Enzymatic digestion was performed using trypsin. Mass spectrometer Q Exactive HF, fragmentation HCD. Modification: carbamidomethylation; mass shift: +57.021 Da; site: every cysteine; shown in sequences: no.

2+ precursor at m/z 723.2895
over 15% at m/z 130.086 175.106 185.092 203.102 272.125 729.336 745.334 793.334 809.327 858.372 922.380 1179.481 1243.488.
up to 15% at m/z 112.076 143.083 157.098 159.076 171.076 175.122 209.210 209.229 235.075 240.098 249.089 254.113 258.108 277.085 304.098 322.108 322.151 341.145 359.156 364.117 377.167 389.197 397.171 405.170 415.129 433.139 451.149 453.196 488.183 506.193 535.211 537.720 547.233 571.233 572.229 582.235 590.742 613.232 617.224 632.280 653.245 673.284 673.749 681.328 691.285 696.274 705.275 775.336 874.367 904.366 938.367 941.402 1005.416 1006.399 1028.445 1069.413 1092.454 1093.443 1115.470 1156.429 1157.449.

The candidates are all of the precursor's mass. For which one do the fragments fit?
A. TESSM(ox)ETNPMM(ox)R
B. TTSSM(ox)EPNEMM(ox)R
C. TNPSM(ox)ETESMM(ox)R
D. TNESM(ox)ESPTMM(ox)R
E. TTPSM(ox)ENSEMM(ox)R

The peptide is TTSSM(ox)EPNEMM(ox)R (B).

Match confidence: 85%
Next best: TTSSM(ox)EPNEM(ox)MR, probability 15%
Peak assignments, assuming the first:
175.106 → a2
175.122 → y1
185.092 → b2-H2O
203.102 → b2
235.075 → SM(ox) internal
249.089 → M(ox)E-CO internal
272.125 → b3-H2O
277.085 → M(ox)E internal
304.098 → SSM(ox)-H2O internal
322.108 → SSM(ox) internal
322.151 → y2
341.145 → EPN internal
359.156 → b4-H2O
364.117 → SM(ox)E internal
377.167 → b4
389.197 → y3-CH4SO
397.171 → y6++
451.149 → SSM(ox)E internal
453.196 → y3
488.183 → M(ox)EPN internal
506.193 → b5-H2O
535.211 → y8++
582.235 → y4
613.232 → y10-H2O++
632.280 → y5-CH4SO
653.245 → b6
696.274 → y5
729.336 → y6-CH4SO
775.336 → y6-H2O
793.334 → y6
858.372 → y7-CH4SO
904.366 → y7-H2O
922.380 → y7
1005.416 → y8-CH4SO
1069.413 → y8
1156.429 → y9
1179.481 → y10-CH4SO
1243.488 → y10